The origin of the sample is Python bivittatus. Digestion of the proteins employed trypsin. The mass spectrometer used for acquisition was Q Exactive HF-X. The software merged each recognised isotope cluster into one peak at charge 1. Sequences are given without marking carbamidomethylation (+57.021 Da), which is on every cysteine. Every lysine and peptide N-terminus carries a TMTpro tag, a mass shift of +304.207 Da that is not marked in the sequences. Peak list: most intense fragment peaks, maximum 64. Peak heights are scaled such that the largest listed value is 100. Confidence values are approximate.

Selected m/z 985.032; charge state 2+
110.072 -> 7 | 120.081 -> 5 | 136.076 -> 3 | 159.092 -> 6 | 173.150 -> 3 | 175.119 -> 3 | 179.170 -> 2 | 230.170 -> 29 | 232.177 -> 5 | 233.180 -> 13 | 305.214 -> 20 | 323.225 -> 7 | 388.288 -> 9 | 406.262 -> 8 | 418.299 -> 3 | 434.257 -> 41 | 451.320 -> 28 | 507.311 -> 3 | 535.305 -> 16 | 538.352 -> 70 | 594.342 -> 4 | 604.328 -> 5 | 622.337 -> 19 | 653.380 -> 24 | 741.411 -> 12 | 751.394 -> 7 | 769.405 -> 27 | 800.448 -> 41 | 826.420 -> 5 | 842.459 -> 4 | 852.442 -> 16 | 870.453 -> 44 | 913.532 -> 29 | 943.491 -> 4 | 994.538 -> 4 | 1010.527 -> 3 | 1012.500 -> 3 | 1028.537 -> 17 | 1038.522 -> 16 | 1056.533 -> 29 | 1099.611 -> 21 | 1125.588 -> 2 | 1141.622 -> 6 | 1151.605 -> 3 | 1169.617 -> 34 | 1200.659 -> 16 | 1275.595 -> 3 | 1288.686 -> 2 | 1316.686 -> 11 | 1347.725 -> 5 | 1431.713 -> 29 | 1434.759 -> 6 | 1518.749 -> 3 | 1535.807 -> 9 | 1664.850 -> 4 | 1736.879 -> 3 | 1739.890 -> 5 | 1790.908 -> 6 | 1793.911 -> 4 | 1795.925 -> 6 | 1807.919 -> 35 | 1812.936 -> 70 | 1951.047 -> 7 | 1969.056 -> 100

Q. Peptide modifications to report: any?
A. No, there is none to report.

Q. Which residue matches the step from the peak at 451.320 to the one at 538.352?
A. Delta = 87.032; match: serine (S) (residue mass 87.032).

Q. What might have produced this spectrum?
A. ETSFTWLFDSK
How sure: confident, 99%

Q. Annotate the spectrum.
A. 451.320 [y(1)], 538.352 [y(2)], 653.380 [y(3)], 800.448 [y(4)], 913.532 [y(5)], 1099.611 [y(6)], 1200.659 [y(7)], 1347.725 [y(8)], 1434.759 [y(9)], 1535.807 [y(10)], 434.257 [b(1)], 535.305 [b(2)], 622.337 [b(3)], 769.405 [b(4)], 870.453 [b(5)], 1056.533 [b(6)], 1169.617 [b(7)], 1316.686 [b(8)], 1431.713 [b(9)], 1518.749 [b(10)], 604.328 [b(3)-H2O], 751.394 [b(4)-H2O], 852.442 [b(5)-H2O], 1038.522 [b(6)-H2O], 1151.605 [b(7)-H2O], 406.262 [a(1)], 507.311 [a(2)], 594.342 [a(3)], 741.411 [a(4)], 842.459 [a(5)], 1028.537 [a(6)], 1141.622 [a(7)], 1288.686 [a(8)], 1969.056 [p], 120.081 [imm. F], 159.092 [imm. W], 305.214 [whole tag]

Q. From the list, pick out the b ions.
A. b1, b2, b3, b4, b5, b6, b7, b8, b9 and b10.

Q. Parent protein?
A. Myomesin-3 (MYOM3, A0A9F2N3M7), residues 1131 to 1141.

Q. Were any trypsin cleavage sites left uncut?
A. Zero missed sites.